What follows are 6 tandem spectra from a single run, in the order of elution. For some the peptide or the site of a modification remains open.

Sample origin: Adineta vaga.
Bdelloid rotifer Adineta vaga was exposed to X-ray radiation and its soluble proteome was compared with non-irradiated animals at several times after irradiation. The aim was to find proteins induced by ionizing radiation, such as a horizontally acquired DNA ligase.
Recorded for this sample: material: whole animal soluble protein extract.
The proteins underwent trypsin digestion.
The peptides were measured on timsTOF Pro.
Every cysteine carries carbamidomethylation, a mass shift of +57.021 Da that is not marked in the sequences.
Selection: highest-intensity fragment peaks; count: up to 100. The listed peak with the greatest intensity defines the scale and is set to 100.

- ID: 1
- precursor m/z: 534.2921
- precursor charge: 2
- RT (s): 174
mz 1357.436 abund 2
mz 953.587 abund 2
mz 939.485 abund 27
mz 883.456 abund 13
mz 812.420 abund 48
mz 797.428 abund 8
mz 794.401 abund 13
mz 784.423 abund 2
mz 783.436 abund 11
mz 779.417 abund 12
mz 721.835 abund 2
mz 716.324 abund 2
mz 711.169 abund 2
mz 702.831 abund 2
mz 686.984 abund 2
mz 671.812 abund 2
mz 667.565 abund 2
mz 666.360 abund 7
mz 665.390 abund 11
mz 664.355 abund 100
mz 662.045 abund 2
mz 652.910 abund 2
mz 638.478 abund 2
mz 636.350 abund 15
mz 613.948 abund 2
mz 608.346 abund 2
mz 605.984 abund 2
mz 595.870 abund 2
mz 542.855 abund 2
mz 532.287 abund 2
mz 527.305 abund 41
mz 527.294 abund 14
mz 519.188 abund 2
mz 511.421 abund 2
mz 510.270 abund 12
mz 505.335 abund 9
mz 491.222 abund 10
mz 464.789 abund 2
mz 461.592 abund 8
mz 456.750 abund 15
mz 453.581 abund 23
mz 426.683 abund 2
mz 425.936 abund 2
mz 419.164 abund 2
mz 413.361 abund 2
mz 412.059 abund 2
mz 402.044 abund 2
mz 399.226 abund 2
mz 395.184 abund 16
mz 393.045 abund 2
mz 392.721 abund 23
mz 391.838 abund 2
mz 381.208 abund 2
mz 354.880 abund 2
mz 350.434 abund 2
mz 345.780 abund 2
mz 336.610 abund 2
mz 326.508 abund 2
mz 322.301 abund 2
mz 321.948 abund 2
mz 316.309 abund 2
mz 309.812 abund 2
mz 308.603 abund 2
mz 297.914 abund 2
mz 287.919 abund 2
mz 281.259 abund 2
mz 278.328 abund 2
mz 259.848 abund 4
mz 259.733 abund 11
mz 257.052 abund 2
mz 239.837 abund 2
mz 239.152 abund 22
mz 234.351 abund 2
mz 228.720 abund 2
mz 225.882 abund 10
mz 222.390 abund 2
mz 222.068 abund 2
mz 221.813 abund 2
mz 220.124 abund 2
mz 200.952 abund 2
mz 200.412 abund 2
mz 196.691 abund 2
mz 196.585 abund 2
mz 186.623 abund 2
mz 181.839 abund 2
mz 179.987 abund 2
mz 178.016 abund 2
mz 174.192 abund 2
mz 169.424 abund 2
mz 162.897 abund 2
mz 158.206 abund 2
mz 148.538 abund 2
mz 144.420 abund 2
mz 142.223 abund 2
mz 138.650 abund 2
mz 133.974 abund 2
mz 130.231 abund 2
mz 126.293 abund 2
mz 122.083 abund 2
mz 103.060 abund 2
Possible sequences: no confident match

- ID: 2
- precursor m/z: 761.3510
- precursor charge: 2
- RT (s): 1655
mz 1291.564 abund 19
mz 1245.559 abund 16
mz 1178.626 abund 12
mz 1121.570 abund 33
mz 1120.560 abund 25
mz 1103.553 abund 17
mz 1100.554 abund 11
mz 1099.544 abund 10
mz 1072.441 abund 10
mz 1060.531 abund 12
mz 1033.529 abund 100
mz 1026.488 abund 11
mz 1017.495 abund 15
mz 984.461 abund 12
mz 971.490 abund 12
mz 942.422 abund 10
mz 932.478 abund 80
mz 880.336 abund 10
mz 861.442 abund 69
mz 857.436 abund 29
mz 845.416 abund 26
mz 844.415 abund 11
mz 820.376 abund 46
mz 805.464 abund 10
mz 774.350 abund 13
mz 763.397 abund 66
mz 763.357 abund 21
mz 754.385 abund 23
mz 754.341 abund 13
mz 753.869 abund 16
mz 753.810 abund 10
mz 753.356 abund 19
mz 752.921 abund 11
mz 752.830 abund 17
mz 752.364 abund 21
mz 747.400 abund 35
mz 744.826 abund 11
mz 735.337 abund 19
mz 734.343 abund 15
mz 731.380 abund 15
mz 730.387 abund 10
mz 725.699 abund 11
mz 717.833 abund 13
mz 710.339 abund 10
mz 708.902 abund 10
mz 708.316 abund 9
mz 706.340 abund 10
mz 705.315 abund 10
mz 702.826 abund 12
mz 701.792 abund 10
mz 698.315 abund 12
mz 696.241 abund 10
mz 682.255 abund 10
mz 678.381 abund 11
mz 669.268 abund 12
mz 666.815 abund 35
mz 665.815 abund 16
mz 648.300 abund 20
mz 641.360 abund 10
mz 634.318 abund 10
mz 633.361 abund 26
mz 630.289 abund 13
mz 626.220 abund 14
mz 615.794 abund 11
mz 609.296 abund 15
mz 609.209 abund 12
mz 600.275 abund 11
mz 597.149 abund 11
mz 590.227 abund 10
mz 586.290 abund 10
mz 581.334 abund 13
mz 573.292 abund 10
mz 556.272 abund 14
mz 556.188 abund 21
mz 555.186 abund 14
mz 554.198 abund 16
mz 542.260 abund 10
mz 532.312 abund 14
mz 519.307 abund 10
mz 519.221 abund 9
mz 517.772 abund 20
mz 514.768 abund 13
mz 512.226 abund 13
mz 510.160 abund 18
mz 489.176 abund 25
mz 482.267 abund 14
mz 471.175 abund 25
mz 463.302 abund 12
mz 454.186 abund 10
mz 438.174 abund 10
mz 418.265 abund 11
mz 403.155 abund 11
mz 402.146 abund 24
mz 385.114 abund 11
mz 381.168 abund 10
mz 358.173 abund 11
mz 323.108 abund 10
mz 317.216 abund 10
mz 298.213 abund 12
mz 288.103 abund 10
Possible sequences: not identified

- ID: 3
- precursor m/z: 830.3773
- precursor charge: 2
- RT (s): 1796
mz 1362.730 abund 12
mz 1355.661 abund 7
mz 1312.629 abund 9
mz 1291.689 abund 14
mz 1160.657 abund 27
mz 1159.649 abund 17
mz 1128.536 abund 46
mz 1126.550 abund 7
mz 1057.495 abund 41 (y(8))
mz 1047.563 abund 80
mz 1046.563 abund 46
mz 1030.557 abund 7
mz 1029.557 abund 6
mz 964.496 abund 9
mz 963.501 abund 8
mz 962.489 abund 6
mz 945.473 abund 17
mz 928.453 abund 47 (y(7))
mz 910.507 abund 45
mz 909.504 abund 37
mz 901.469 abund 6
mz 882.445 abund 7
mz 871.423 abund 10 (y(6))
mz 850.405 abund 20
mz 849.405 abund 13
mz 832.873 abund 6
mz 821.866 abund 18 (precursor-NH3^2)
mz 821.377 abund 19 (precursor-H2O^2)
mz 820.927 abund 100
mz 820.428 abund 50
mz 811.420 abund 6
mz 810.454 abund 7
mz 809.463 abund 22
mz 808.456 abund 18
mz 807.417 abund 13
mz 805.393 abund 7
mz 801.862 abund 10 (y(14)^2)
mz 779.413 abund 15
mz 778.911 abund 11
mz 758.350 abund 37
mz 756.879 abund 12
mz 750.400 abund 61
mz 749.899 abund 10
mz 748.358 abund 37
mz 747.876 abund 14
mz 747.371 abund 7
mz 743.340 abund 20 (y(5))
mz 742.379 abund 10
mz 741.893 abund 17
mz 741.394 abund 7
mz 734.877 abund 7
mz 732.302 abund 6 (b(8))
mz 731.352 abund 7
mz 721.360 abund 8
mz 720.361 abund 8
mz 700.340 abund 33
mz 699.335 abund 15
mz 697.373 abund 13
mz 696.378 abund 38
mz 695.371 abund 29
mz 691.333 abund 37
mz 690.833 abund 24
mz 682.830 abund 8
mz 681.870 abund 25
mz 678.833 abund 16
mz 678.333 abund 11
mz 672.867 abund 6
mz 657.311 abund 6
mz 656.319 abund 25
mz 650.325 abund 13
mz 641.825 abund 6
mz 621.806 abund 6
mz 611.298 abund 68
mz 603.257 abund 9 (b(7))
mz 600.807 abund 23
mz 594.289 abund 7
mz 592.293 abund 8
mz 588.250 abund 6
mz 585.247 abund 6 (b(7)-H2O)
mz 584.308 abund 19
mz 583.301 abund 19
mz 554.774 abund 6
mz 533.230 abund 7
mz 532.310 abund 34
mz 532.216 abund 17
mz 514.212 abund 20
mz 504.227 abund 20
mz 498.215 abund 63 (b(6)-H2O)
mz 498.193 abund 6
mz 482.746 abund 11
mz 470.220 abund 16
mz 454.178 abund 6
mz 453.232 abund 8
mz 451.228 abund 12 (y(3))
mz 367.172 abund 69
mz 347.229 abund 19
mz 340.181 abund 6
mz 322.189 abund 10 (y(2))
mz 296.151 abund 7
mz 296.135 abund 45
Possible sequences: {"GACGGLSEGKEYEFR": "highly likely"}
Calculated mass: 1658.7359 Da
Mass error: +2.5 ppm
Bond coverage: 7 of 14
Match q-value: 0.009
Likely interfering peptide: TGHAMLHTLYGQSLK/2 at m/z 828.93, with 296.14 b(3), 347.23 y(3), 367.17 b(4), 532.31 y(5), 611.30 b(6), 695.37 y(6), 748.36 b(7), 808.46 y(7), 849.41 b(8), 909.50 y(8), 962.49 b(9), 1046.56 y(9), 1159.65 y(10)

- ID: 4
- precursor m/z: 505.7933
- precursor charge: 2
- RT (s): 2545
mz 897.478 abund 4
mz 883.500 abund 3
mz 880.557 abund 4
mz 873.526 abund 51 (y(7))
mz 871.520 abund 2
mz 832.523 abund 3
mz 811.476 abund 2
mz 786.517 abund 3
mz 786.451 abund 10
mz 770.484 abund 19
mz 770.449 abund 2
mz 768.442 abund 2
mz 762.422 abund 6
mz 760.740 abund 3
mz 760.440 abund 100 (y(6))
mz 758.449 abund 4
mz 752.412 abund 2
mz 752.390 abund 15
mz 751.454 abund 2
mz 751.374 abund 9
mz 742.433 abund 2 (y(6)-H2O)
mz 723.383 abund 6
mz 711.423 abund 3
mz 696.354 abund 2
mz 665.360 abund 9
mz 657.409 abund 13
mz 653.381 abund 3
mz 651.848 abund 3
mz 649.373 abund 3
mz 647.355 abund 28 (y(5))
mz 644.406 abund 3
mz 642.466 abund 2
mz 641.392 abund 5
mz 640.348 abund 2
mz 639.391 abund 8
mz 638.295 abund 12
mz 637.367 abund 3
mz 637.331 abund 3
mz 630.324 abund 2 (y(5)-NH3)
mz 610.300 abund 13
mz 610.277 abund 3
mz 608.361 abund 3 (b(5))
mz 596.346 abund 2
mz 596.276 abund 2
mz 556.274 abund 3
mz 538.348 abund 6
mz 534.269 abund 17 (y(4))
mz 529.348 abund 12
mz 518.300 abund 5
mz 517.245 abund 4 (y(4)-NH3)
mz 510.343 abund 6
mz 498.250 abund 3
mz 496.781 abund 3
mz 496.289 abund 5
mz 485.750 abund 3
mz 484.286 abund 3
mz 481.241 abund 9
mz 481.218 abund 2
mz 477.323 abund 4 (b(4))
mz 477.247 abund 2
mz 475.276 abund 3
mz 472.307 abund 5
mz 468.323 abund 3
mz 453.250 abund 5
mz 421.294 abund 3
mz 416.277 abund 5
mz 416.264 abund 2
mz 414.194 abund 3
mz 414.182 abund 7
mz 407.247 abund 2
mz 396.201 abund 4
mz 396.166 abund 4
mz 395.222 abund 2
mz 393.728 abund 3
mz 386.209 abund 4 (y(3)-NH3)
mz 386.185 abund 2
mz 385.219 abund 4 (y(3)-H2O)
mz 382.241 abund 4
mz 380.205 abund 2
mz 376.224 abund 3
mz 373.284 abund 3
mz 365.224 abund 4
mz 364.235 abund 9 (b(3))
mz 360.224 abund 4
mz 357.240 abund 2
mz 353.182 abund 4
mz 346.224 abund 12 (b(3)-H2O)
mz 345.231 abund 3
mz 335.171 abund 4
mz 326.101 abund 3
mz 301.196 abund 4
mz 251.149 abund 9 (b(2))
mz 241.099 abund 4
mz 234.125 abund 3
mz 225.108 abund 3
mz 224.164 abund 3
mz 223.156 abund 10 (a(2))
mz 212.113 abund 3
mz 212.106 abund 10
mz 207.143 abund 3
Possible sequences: {"HIILMLDR": "more likely than not"}

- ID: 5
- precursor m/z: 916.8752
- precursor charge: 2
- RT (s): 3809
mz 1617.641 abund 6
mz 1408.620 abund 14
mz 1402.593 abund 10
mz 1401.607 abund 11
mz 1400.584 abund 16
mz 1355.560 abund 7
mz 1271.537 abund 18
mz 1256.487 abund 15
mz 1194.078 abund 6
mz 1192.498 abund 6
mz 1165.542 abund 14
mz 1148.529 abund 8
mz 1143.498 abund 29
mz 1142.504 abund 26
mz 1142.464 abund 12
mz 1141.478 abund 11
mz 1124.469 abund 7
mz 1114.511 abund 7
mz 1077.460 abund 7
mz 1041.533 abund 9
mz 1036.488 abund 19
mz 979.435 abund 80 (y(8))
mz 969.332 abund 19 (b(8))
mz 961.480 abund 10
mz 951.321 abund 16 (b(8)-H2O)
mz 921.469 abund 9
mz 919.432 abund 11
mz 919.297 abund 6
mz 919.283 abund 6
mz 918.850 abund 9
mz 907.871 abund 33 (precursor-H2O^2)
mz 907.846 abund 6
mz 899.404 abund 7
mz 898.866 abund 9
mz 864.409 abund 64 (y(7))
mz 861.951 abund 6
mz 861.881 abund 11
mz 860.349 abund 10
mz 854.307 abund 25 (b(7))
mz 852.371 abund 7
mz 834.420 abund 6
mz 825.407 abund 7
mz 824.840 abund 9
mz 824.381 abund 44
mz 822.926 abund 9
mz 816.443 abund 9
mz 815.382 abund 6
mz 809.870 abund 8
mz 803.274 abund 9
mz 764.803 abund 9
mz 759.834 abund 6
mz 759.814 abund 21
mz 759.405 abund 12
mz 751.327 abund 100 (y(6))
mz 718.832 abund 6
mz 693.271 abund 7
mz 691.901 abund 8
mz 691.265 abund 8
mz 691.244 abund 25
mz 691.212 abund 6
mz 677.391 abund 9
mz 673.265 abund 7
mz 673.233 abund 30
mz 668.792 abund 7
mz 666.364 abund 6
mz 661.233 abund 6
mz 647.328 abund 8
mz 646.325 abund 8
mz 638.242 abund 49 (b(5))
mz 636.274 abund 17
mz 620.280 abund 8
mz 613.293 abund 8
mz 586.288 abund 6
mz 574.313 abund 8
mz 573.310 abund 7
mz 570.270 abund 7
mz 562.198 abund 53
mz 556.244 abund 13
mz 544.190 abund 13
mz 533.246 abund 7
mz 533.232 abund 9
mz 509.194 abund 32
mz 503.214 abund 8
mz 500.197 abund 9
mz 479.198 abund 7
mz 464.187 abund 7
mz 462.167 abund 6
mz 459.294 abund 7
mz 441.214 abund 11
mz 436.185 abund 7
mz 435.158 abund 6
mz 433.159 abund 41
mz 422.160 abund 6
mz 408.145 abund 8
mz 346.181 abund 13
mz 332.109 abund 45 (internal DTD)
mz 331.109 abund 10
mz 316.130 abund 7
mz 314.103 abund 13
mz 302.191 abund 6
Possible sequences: {"FPDDYDTDLDSEWSK": "about even"}

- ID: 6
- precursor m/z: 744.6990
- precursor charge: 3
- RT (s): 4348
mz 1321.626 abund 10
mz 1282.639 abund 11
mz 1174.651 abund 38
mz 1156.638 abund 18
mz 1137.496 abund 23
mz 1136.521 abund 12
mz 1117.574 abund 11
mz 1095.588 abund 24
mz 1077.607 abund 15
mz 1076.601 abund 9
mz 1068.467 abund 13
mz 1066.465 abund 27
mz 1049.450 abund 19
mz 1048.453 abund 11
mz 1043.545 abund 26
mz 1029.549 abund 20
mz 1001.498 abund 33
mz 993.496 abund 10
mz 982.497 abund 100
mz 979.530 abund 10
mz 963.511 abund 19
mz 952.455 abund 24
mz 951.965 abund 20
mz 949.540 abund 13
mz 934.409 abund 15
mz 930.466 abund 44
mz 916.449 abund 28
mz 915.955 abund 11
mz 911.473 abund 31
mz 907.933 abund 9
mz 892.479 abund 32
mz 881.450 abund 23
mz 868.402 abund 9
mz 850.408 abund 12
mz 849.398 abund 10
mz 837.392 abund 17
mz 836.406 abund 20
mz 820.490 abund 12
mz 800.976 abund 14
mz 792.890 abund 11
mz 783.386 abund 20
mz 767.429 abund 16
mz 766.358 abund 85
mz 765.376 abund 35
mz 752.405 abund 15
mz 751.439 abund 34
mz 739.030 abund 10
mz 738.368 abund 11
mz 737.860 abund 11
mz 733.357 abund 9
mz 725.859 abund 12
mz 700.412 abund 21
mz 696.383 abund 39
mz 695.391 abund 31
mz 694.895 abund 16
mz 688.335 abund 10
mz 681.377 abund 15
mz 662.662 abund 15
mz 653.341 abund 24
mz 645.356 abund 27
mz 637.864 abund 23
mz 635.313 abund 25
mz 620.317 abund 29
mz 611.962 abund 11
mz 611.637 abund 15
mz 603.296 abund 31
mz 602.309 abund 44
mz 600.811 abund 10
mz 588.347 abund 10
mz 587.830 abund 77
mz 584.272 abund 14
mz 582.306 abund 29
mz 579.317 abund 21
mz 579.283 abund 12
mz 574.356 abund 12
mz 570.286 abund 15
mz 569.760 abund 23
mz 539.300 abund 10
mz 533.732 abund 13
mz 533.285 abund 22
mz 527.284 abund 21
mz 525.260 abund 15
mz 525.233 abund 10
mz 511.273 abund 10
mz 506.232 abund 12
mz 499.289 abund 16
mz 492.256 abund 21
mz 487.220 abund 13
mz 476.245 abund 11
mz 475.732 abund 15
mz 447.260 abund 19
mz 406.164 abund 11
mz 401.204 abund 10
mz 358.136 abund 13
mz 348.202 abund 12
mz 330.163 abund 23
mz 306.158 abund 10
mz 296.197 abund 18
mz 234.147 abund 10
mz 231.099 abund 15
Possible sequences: unknown